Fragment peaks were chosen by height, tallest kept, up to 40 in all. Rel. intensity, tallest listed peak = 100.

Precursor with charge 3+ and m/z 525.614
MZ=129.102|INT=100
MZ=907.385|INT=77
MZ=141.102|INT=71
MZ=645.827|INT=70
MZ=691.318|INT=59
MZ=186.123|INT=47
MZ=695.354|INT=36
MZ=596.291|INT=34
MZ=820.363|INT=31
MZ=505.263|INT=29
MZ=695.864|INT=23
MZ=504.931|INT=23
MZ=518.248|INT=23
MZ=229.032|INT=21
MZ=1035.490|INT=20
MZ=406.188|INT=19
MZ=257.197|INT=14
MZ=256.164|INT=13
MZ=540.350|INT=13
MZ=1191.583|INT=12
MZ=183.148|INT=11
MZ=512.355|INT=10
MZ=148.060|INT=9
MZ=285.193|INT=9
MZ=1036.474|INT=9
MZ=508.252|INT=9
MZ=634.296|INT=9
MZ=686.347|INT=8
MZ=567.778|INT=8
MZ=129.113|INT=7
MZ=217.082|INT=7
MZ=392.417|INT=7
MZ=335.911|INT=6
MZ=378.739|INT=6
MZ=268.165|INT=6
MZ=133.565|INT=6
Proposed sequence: GKVVGVKSEGEVARC[+57.0215], probable, 85%
Formula: C65H115N21O22S
Matched intensity: 65%
Cleavages seen: 11 of 14
Measured neutral mass: 1573.820 Da
Order not shown by the fragments: G1-K2, A13-C15
Fragment matches:
MZ=129.102|INT=100 "none"
MZ=907.385|INT=77 "y8"
MZ=141.102|INT=71 "none"
MZ=645.827|INT=70 "y12^2+"
MZ=691.318|INT=59 "y6"
MZ=186.123|INT=47 "b2"
MZ=695.354|INT=36 "y13^2+"
MZ=596.291|INT=34 "y11^2+"
MZ=820.363|INT=31 "y7"
MZ=505.263|INT=29 "y4"
MZ=695.864|INT=23 "none"
MZ=504.931|INT=23 "none"
MZ=518.248|INT=23 "y9^2+"
MZ=229.032|INT=21 "none"
MZ=1035.490|INT=20 "y9"
MZ=406.188|INT=19 "y3"
MZ=257.197|INT=14 "a3"
MZ=256.164|INT=13 "int VVG"
MZ=540.350|INT=13 "b6"
MZ=1191.583|INT=12 "y11"
MZ=183.148|INT=11 "none"
MZ=512.355|INT=10 "a6"
MZ=148.060|INT=9 "none"
MZ=285.193|INT=9 "b3"
MZ=1036.474|INT=9 "none"
MZ=508.252|INT=9 "none"
MZ=634.296|INT=9 "y5"
MZ=686.347|INT=8 "y13-H2O^2+"
MZ=567.778|INT=8 "y10^2+"
MZ=129.113|INT=7 "imm R"
MZ=217.082|INT=7 "int SE"
MZ=392.417|INT=7 "none"
MZ=335.911|INT=6 "none"
MZ=378.739|INT=6 "none"
MZ=268.165|INT=6 "b3-NH3"
MZ=133.565|INT=6 "none"

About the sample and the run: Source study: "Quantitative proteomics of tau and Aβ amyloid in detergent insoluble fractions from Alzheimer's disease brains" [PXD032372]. Derived from Homo sapiens. The protein sample was treated with Lys-N for digestion. For these measurements the instrument was Orbitrap Eclipse and fragmentation was done by HCD.